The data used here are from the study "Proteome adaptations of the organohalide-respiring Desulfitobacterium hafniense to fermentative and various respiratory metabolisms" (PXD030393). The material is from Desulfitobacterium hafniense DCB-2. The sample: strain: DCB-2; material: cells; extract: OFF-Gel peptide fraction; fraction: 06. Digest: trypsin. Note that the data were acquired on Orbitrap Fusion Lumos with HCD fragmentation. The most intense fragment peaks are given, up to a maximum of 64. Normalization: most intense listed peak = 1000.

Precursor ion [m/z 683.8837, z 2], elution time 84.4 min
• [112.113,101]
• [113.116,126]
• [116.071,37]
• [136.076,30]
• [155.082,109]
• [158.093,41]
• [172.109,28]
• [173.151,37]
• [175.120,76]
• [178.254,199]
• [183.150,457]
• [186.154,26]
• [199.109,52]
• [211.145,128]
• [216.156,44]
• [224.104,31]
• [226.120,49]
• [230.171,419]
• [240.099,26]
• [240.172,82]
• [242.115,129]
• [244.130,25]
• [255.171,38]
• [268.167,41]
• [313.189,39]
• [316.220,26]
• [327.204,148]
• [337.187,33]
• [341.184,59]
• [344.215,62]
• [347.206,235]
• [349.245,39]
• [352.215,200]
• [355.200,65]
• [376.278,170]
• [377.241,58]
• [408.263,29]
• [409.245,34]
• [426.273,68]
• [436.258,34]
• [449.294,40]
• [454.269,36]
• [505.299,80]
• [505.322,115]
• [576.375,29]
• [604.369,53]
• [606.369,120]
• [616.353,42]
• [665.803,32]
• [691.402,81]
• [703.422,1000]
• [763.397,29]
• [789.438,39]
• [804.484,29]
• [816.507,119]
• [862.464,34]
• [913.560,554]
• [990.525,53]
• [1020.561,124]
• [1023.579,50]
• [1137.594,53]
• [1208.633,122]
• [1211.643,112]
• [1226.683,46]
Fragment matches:
ion	m/z
y1-NH3	158.093
y1	175.120
tag ion	230.171
y3	347.206
a1	349.245
b1	377.241
b2	505.299
a3	576.375
b3	604.369
b4	691.402
y7	763.397
b5	804.484
y8	862.464
y9	990.525
b7	1020.561
Putative IDs:
- (+229.16)-FQVSITDATR, probable
Formula: C57[13C]4H100N15[15N]O19; Calculated mass: 1365.7455 Da; Share of listed intensity explained: 21%; Cleavages seen: 7 of 9; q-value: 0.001; From protein: Uncharacterized protein (Dhaf_1570, B8FP95); Protein's organism: Desulfitobacterium hafniense